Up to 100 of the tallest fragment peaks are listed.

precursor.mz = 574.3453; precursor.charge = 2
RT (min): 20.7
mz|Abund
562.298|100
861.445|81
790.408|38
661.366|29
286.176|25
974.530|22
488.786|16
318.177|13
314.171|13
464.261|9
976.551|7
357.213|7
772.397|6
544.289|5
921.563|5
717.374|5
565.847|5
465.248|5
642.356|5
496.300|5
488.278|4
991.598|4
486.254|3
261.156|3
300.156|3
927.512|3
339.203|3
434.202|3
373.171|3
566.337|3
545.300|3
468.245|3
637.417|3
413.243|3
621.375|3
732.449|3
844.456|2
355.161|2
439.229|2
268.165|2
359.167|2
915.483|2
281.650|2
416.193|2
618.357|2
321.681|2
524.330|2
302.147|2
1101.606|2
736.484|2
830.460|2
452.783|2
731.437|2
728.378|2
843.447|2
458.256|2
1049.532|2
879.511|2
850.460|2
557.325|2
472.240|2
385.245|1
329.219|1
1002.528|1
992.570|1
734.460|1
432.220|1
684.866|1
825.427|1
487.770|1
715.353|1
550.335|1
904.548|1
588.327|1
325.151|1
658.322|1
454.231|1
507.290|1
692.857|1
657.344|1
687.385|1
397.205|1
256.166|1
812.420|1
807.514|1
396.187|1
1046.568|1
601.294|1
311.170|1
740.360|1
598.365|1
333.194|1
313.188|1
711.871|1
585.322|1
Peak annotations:
| m/z | ion |
|---|---|
| 550.335 | y4 |
| 621.375 | y5 +A |
| 734.460 | y6 +I |
| 904.548 | y8 +LG |
| 452.783 | y8^2 |
| 991.598 | y9 +S |
| 496.300 | y9^2 |
| 357.213 | b4 |
| 598.365 | b7 +GIA |
| 339.203 | b4-H2O |
| 329.219 | a4 |
Candidate: GVSLGIAFQKK
Confidence in the match: 90%
Modifications: none; Calculated monoisotopic mass: 1146.6761 Da; Share of listed intensity explained: 5%; Backbone bonds with an ion: 6 of 10; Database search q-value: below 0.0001; Protein: TIGR00266 family protein (HNV28_21190, A0A7Y4IL45); Protein's organism: Myxococcus xanthus; Neutral mass: 1146.676 Da; Order taken from the database: G1-V2, F8-K11
Probable co-eluting peptide: TAIAEVPFGGGK, 2+, precursor 573.81. Ions: y3 261.156, b3 286.176, y4 318.177, y5 465.248, b5 486.254, y6 562.298, b6 585.322, y7 661.366, y8 790.408, y9 861.445, y10 974.530

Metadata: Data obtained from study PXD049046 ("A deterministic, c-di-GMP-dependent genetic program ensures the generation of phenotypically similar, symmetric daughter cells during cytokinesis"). The biological material was derived from Myxococcus xanthus. Experimental condition: material: cells; treatment: biotin 100 µM and cephalexin 35 µg/ml; time: 4 h; medium: 1% CTT liquid medium; extract: streptavidin enrichment of biotinylated proteins, on-bead tryptic digest. Digestion enzyme: trypsin. Instrument = Orbitrap Exploris 480; fragmentation = HCD.